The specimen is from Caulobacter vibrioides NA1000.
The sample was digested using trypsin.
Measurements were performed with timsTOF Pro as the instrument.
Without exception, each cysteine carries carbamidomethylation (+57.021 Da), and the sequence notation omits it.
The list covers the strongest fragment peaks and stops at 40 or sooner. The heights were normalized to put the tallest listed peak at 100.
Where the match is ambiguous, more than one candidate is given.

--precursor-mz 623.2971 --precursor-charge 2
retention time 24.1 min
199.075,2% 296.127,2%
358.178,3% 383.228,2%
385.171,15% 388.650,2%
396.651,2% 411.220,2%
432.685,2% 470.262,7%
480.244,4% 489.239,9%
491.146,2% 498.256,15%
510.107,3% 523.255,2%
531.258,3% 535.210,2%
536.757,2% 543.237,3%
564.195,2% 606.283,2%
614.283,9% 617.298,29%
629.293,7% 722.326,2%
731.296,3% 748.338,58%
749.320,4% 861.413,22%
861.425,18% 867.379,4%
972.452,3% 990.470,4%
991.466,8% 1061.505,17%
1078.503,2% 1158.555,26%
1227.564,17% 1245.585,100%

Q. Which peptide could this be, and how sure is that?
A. SPAELMQEANR
Assignment confidence: very high
Competing matches: -

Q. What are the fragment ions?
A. 385.171 b(4)+, 411.220 internal PAEL, 470.262 a(5)+, 480.244 b(5)-H2O+, 489.239 y(4)+, 498.256 b(5)+, 531.258 y(9)++, 614.283 prec-H2O++, 617.298 y(5)+, 629.293 b(6)+, 748.338 y(6)+, 861.425 y(7)+, 972.452 y(8)-H2O+, 990.470 y(8)+, 1061.505 y(9)+, 1158.555 y(10)+, 1245.585 prec+

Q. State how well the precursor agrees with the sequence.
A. Theory gives m/z 623.2982; the error is then -1.8 ppm.